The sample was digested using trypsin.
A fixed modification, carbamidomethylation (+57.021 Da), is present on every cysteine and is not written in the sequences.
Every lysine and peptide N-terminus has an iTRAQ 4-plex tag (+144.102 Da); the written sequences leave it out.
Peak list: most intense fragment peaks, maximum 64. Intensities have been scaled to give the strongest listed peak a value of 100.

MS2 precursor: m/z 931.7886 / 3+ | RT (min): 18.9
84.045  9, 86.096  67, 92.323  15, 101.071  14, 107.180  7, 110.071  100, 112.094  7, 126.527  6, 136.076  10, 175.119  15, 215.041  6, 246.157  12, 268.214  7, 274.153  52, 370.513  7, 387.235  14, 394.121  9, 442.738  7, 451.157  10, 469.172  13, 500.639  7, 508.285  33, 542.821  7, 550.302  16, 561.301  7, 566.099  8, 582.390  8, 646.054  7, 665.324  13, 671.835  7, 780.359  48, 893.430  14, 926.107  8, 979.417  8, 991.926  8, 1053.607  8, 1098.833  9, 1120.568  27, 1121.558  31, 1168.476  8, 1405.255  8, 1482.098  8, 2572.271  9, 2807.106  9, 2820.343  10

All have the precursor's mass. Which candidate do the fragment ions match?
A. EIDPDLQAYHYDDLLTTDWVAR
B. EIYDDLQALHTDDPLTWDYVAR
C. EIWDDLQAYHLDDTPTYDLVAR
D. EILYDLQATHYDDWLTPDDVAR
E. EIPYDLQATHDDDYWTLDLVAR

Result: B, EIYDDLQALHTDDPLTWDYVAR. For the b and y ions, the match counts are 4 for A, 11 for B, 4 for C, 4 for D and 4 for E.

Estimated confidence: 99%
Labelled peaks: 110.071 imm H, 86.096 imm L/I, 274.153 b1, 780.359 b5, 508.285 y4, 1120.568 y9, 550.302 b3, 175.119 y1, 101.071 imm Q, 387.235 b2, 893.430 b6, 665.324 b4, 246.157 y2, 136.076 imm Y, 84.045 imm E-H2O, 394.121 internal-YDD, 926.107 prec-NH3^3, 671.835 b10^2